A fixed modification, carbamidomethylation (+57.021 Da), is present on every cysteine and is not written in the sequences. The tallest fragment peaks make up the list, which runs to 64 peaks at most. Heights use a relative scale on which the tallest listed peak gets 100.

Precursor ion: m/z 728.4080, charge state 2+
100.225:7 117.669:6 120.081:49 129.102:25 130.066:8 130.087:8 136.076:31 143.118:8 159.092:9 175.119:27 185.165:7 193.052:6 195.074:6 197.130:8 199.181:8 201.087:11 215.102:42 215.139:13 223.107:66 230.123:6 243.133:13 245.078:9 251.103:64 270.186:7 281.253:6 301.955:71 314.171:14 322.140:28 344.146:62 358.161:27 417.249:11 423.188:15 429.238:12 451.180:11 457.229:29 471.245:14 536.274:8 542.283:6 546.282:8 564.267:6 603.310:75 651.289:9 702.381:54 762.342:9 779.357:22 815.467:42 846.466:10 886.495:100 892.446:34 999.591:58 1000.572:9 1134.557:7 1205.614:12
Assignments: 886.495: y8 | 603.310: y5 | 344.146: b3 | 999.591: y9 | 702.381: y6 | 815.467: y7 | 215.102: b2 | 457.229: b4 | 175.119: y1 | 358.161: int. DEI | 471.245: int. DEIL | 215.139: int. EI-CO | 243.133: int. EI | 429.238: a4 | 417.249: y3 | 245.078: int. DE | 546.282: y4
ID: VDEILALVGEEIR
Chance of being right: 99%
Mods: none | Calculated mass: 1454.7981 Da | Mass error: +2.3 ppm | Share of listed intensity explained: 49% | Bond coverage: 10 of 12 | Residues the ladder does not order: V1-D2, E11-I12
Likely also present: SYAELLQDLM(ox)EK [z=2] - 251.103: b2 | 322.140: b3 | 451.180: b4 | 536.274: y4 | 564.267: b5 | 779.357: y6 | 892.446: y7 | 1205.614: y10

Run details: Origin (species): Arabidopsis thaliana. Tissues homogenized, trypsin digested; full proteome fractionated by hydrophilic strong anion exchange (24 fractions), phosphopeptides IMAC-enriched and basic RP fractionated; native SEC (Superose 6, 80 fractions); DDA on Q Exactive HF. Experimental condition: strain: Columbia-0; genotype: wild type. Digestion enzyme: trypsin. Precursors were fragmented using HCD; instrument: Q Exactive HF.